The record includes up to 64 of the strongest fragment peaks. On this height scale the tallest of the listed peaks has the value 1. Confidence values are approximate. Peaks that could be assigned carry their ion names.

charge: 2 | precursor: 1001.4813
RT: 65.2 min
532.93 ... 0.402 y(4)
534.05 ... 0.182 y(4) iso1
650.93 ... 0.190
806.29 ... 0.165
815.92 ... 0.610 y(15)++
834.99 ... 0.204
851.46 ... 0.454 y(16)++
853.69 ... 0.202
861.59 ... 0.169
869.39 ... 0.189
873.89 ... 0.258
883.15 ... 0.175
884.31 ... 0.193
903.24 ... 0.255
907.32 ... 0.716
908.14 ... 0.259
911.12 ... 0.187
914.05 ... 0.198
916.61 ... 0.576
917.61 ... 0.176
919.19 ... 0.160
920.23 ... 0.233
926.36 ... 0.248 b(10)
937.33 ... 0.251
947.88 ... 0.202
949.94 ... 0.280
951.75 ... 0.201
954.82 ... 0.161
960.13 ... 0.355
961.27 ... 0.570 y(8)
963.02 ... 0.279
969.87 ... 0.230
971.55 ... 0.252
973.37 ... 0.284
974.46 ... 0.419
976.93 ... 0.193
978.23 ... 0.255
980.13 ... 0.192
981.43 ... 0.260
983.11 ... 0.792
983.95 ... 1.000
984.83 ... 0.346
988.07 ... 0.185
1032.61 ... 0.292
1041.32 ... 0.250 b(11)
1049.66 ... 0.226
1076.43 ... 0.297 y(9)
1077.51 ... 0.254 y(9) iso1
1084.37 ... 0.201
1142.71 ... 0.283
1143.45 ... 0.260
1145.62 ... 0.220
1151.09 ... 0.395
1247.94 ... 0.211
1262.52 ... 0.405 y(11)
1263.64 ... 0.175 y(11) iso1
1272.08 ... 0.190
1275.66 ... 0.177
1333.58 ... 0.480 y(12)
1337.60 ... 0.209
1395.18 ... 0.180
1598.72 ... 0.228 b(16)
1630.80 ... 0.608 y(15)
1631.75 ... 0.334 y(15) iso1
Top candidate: TAQAPAEAGEDPAFLEAWK
ID confidence: highly likely, 90%
PTMs: none | Chemical formula: C90H132N22O30 | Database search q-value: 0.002 | Neutral mass: 2000.948 Da | Residues the ladder does not order: T1-Q3, P5-E7, G9-E10, P12-L15, A17-K19

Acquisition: Digest: trypsin. Precursors were fragmented using CID. Fragment m/z values are accurate only to about 0.5.